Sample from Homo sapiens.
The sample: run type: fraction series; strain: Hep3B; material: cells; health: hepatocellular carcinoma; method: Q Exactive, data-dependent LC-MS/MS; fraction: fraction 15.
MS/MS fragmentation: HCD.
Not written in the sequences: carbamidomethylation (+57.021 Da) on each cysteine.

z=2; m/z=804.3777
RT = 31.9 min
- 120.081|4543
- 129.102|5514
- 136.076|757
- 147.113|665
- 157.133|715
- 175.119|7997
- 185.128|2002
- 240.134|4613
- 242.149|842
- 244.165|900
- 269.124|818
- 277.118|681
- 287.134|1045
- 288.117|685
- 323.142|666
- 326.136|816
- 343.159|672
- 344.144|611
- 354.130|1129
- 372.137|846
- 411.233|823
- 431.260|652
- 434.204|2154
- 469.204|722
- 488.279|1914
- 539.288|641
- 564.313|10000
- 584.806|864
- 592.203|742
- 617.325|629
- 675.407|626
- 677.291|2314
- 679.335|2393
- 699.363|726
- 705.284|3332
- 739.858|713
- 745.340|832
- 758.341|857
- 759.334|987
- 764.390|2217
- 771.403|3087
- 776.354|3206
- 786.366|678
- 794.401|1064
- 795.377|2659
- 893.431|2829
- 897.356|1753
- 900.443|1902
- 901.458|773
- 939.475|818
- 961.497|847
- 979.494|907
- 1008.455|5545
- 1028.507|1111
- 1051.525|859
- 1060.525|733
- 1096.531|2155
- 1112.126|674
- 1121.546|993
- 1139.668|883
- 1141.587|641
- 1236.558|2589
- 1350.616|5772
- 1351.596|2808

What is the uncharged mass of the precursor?
Using (m/z − 1.00728) × 2, the mass is 1606.741 Da.

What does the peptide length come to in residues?
It contains 13 residues.

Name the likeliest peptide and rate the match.
EKNDLDEFEALER
Confidence: high, 99%

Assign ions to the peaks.
175.119: y1; 1350.616: y11; 1008.455: y8; 240.134: b2-H2O; 120.081: F immonium; 893.431: y7; 795.377: prec-H2O^2; 1236.558: y10; 764.390: y6; 488.279: y4; 287.134: y2-NH3; 1121.546: y9; 469.204: b4-H2O; 739.858: y12^2; 343.159: int NDL; 617.325: y5; 344.144: int DLD